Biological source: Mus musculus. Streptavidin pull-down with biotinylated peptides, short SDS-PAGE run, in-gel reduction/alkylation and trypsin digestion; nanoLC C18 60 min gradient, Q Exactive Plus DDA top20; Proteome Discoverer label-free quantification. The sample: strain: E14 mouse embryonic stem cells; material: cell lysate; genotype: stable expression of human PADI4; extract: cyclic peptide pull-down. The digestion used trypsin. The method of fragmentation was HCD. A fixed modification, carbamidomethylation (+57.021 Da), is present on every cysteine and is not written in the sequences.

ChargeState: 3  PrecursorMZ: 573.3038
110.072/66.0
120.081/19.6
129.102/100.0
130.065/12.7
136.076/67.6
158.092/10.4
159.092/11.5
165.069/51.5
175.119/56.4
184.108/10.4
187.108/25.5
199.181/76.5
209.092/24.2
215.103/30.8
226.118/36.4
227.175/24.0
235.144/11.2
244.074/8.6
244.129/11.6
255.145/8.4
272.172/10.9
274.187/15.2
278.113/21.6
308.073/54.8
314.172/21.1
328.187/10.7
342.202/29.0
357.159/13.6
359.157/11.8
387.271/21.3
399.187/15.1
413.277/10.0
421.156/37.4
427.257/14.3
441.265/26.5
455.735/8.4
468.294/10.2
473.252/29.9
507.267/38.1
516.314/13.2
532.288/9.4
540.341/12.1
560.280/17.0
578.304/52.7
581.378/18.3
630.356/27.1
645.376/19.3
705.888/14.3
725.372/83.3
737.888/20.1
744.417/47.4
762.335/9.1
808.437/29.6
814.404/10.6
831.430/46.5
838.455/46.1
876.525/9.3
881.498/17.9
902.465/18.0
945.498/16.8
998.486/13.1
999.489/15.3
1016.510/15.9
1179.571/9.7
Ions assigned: 110.072 (H immonium), 136.076 (Y immonium), 158.092 (y(1)-NH3), 175.119 (y(1)), 226.118 (b(2)-H2O), 244.129 (b(2)), 255.145 (y(2)-NH3), 272.172 (y(2)), 359.157 (b(3)), 455.735 (b(8)^2+), 468.294 (y(4)-CH4SO), 473.252 (y(7)^2+), 532.288 (y(4)), 581.378 (y(5)-CH4SO), 645.376 (y(5)), 705.888 (y(12)-CH4SO^2+), 737.888 (y(12)^2+), 808.437 (y(6)), 881.498 (y(7)-CH4SO), 945.498 (y(7))
Leading candidate: DKDTLSIHYLM[Oxidation]LPR 0.99
Molecular formula: C76H124N20O23S
Calculated monoisotopic mass: 1716.8869 Da
Precursor mass error: +1.6 ppm
Matched intensity: 29%
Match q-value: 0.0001
Protein match: Isoleucine--tRNA ligase, cytoplasmic (Iars1, Q8BU30)
Position in protein: 795-808
Species: Mus musculus
Residues the ladder does not order: D1-K2, T4-I7, M11-L12